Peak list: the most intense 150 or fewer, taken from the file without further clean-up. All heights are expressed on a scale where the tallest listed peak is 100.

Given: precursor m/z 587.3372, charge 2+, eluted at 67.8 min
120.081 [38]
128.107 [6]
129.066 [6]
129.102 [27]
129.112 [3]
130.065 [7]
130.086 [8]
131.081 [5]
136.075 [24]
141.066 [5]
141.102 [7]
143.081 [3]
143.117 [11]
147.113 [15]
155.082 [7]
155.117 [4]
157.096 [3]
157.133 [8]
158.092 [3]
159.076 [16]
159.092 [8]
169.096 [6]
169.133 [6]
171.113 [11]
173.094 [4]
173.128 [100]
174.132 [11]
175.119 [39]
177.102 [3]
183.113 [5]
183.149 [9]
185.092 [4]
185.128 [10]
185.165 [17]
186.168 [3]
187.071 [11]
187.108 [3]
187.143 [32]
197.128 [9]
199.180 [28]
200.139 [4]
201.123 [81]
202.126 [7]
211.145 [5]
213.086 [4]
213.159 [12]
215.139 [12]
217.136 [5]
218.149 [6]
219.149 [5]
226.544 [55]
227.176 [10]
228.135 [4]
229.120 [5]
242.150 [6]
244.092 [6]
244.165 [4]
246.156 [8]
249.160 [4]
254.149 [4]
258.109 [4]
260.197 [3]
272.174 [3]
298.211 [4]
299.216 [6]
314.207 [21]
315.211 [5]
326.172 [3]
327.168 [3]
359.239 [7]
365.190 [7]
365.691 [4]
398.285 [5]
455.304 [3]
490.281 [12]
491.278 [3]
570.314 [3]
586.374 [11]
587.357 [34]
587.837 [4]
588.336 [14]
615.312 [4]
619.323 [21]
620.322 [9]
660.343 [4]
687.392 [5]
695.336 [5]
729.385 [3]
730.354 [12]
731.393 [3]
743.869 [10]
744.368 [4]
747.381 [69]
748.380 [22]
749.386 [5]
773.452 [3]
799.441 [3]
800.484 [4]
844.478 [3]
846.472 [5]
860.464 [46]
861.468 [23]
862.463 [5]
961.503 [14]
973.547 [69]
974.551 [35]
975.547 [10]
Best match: TVLIQEMIAR 99%
Modified residues: none
Chemical formula: C51H92N14O15S
Calculated monoisotopic mass: 1172.6587 Da
Order not shown by the fragments: T1-V2
Peaks accounted for:
m/z 175.12: y1
m/z 246.16: y2
m/z 359.24: y3
m/z 490.28: y4
m/z 619.32: y5
m/z 747.38: y6
m/z 860.46: y7
m/z 973.55: y8
m/z 201.12: b2
m/z 314.21: b3
m/z 158.09: y1-NH3
m/z 730.35: y6-NH3
m/z 365.19: y6-H2O++
m/z 183.11: b2-H2O
m/z 173.13: a2
m/z 157.13: internal-IA-CO
m/z 185.13: internal-IA
m/z 185.17: internal-VL-CO
m/z 199.18: internal-LI-CO
m/z 213.16: internal-VL
m/z 227.18: internal-LI
m/z 242.15: internal-IQ
m/z 258.11: internal-QE
m/z 129.11: Imm-R
m/z 174.13: a2 isotope
m/z 186.17: internal-VL-CO isotope
m/z 202.13: b2 isotope
m/z 315.21: b3 isotope
m/z 365.69: y6-H2O++ isotope
m/z 620.32: y5 isotope
m/z 748.38: y6 isotope
m/z 749.39: y6 2nd isotope
m/z 861.47: y7 isotope
m/z 974.55: y8 isotope
m/z 975.55: y8 2nd isotope

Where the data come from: Sample conditions: material: tomb wall material. Digestion of the proteins employed trypsin. Spectrometer: Orbitrap Exploris 480.